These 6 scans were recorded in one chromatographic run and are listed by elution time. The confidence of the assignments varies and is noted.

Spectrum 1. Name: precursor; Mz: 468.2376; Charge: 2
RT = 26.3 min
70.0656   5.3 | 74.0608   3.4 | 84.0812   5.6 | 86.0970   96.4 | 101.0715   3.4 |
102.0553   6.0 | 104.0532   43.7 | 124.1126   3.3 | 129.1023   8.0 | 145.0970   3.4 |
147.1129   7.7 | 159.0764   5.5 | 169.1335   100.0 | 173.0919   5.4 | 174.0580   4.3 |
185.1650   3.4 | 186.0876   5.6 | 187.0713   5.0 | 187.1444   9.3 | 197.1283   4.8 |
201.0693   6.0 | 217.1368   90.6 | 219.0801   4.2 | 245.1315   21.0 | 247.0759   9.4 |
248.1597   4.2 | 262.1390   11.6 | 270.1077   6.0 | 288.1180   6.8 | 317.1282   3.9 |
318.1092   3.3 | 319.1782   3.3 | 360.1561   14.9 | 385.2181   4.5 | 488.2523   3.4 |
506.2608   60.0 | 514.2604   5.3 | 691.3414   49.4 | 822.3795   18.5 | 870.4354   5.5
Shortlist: no confident match

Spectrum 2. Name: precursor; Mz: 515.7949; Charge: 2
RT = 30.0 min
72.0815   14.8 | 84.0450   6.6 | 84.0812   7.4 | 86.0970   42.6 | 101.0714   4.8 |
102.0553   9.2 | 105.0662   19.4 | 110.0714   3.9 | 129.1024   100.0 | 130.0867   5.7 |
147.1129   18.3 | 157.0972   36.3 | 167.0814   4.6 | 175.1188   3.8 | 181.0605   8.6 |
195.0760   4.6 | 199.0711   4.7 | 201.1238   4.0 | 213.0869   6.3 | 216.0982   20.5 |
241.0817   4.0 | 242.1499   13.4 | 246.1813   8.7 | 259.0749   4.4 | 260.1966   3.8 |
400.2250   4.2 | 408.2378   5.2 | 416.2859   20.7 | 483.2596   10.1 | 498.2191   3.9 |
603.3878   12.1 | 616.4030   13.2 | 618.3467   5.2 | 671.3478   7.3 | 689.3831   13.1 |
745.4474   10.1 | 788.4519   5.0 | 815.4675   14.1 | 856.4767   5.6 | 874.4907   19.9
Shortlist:
1. GVEETVGLVK (confidence 95%)
Ions assigned: y1 = 147.1129 | y2 = 246.1813 | y4 = 416.2859 | y6 = 616.4030 | y7 = 745.4474 | y8 = 874.4907 | b2 = 157.0972 | y1-NH3 = 130.0867 | y8-H2O = 856.4767 | b5-H2O = 498.2191 | a2 = 129.1024 | internal-TV = 201.1238 | Imm-V = 72.0815 | Imm-E-H2O = 84.0450 | Imm-K-NH3 = 84.0812 | Imm-L/I = 86.0970 | Imm-E = 102.0553
Likely interfering peptide: AGLVAGDSVIK, 2+, precursor 515.30. Ions: b3 = 242.1499 | y2 = 260.1966 | y6 = 618.3467 | y7 = 689.3831 | y8 = 788.4519

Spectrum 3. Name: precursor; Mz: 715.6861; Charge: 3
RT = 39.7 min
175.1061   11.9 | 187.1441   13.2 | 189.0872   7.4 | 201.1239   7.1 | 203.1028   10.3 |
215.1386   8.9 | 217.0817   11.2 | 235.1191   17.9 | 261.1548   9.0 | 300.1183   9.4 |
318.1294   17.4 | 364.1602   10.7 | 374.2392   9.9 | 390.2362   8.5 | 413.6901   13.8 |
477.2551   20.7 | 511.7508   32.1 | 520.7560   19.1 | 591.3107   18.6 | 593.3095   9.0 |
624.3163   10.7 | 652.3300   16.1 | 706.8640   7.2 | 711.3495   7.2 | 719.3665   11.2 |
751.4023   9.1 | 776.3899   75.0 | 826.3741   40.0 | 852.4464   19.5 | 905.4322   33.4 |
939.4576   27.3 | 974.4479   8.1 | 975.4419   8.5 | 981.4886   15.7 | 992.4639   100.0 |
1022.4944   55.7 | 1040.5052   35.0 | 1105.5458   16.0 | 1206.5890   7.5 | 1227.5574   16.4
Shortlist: not identified

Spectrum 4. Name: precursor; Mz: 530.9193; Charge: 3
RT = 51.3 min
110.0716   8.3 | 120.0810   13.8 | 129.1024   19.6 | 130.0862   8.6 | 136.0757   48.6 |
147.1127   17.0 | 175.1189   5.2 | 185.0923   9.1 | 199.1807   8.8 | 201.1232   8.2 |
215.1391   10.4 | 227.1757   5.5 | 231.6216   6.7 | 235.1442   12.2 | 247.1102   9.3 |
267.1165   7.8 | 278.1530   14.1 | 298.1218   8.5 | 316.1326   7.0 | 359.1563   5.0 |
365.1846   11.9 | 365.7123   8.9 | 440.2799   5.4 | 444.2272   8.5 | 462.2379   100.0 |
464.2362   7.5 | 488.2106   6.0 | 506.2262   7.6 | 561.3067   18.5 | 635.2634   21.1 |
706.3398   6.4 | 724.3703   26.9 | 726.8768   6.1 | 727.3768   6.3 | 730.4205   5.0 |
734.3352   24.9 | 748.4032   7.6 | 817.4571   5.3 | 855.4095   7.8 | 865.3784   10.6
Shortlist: no confident match

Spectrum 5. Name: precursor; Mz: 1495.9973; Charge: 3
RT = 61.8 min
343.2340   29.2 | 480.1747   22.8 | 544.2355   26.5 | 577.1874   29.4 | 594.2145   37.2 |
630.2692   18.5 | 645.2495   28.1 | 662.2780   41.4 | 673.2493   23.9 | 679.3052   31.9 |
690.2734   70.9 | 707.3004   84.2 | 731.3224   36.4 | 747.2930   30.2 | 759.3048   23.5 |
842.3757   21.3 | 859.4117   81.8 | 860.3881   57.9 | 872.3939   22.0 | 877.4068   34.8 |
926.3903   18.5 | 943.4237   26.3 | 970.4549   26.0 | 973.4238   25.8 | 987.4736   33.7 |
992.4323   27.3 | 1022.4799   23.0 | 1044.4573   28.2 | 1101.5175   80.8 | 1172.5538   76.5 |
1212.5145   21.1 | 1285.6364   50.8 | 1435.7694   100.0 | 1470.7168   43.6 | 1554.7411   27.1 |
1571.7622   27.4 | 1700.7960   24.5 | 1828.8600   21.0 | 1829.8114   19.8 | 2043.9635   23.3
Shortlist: no peptide assigned

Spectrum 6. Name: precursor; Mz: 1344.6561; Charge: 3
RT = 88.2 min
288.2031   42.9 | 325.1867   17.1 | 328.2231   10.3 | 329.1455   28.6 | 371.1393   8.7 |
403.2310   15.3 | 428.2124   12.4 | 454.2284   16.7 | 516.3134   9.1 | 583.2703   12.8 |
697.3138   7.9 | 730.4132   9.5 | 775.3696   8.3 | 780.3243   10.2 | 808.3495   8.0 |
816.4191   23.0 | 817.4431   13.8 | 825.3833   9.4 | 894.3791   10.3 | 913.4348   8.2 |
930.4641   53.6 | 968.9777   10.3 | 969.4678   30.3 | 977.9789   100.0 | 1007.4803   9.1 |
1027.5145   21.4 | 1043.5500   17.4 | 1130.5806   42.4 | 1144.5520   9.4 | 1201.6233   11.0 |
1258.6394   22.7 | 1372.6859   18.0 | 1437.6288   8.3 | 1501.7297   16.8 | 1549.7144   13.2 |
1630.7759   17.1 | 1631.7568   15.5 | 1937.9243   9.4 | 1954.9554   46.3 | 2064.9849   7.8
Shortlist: unassigned

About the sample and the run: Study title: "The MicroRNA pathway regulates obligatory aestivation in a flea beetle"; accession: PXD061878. Species sampled: Psylliodes chrysocephalus. Conditions of this sample: material: whole body, adult females (pool of 4). The proteins were cleaved with trypsin. For these measurements the instrument was Q Exactive and fragmentation was done by HCD.